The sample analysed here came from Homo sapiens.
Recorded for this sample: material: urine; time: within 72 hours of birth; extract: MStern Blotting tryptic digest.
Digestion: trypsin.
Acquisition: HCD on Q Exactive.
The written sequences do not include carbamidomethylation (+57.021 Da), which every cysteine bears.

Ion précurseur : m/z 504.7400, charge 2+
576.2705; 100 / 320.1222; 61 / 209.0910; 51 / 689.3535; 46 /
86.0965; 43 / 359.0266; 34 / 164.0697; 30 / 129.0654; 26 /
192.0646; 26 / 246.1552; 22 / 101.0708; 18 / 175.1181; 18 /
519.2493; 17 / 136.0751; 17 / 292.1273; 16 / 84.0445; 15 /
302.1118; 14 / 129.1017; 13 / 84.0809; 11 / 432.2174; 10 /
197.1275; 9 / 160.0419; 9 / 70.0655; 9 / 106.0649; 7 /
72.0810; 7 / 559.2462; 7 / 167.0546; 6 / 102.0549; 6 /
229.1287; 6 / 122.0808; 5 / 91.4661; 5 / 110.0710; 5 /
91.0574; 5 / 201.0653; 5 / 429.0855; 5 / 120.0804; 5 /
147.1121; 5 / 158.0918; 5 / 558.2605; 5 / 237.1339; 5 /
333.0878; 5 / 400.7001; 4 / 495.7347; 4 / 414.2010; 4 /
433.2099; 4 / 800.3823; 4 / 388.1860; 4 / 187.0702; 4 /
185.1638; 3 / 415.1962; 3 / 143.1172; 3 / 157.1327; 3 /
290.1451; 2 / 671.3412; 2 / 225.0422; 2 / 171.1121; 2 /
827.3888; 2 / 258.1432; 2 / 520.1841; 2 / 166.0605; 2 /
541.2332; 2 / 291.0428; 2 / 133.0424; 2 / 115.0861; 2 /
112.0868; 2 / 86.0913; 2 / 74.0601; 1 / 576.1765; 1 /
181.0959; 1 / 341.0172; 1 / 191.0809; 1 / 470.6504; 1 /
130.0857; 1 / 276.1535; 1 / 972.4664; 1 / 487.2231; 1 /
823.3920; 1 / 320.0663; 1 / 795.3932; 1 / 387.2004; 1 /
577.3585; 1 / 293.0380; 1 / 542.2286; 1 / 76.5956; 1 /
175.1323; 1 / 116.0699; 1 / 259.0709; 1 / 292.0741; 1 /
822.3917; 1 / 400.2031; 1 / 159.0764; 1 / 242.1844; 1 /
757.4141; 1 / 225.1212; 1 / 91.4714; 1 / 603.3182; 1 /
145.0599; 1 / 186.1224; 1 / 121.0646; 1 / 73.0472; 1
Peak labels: 576.2705: y6 | 320.1222: b2 | 689.3535: y7 | 86.0965: immonium L/I | 164.0697: a1 | 192.0646: b1 | 246.1552: y2 | 101.0708: immonium Q | 175.1181: y1 | 519.2493: y5 | 136.0751: immonium Y | 292.1273: a2 | 84.0445: immonium E-H2O | 302.1118: b2-H2O | 432.2174: y4 | 559.2462: b5-H2O | 102.0549: immonium E | 229.1287: y2-NH3 | 158.0918: y1-NH3 | 558.2605: y6-H2O | 400.7001: y8-NH3 2+ | 495.7347: parent-H2O 2+ | 433.2099: b3 | 800.3823: y8-NH3 | 187.0702: int GE | 415.1962: b3-H2O | 143.1172: int LG-CO | 671.3412: y7-H2O | 171.1121: int LG | 258.1432: int LGS | 112.0868: immonium R-NH3 | 400.2031: y8-H2O 2+ | 159.0764: int GE-CO | 145.0599: int GS
Matches:
#1 [+27.9949]-YQLGSGEAR, highly likely, 85%
Modifications: formylation on the N-terminus | Molecular formula: C42H65N13O16 | Monoisotopic mass: 1007.4672 Da | Error: -1.8 ppm | Matched intensity: 63% | Backbone bonds with an ion: 7 of 8 | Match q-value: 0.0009 | From protein: Basement membrane-specific heparan sulfate proteoglycan core protein (HSPG2, P98160) | Order not fixed by the main ion series: G6-E7